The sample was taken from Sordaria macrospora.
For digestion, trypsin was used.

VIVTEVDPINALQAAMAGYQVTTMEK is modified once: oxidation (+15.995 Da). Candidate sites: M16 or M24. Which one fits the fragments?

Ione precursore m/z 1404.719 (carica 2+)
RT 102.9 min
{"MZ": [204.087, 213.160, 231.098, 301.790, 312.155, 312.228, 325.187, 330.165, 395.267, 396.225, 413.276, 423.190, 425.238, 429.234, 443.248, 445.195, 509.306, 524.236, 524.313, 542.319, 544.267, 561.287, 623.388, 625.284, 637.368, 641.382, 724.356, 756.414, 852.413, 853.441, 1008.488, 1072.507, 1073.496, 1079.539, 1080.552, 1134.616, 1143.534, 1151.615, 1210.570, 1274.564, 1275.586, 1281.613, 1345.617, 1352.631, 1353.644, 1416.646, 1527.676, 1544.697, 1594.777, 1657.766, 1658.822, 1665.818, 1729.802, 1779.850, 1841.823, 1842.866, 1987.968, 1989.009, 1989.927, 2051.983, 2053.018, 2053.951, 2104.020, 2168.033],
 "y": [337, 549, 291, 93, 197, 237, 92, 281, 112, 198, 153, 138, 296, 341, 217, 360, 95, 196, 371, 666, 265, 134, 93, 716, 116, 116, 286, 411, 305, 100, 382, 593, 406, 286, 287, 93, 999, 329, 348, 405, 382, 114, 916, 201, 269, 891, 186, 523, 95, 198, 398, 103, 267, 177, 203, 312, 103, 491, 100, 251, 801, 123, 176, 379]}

The ions y5 at 625.284, y9 at 1072.507 and y10 at 1143.534 fit M24 and not M16. It is on M24, making the peptide VIVTEVDPINALQAAMAGYQVTTM[+15.9949]EK.

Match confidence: high
Assigned peaks:
- 213.160: b2
- 231.098: internal-TE
- 312.155: internal-VDP
- 312.228: b3
- 325.187: internal-PIN
- 330.165: internal-VTE
- 395.267: b4-H2O
- 396.225: internal-PINA
- 413.276: b4
- 423.190: y3
- 425.238: internal-VDPI
- 429.234: internal-VTEV
- 443.248: internal-IVTE
- 445.195: internal-TEVD
- 509.306: internal-PINAL
- 524.236: y4
- 524.313: b5-H2O
- 542.319: b5
- 561.287: y5-CH4SO
- 625.284: y5
- 637.368: internal-PINALQ
- 641.382: b6
- 724.356: y6
- 756.414: b7
- 852.413: y7
- 1072.507: y9
- 1079.539: y10-CH4SO
- 1080.552: y10-CH4SO isotope
- 1134.616: b11-NH3
- 1143.534: y10
- 1151.615: b11
- 1210.570: y11-CH4SO
- 1274.564: y11
- 1281.613: y12-CH4SO
- 1345.617: y12
- 1416.646: y13
- 1527.676: y14-NH3
- 1544.697: y14
- 1657.766: y15
- 1842.866: y17
- 1989.009: y19-CH4SO
- 2053.018: y19
- 2168.033: y20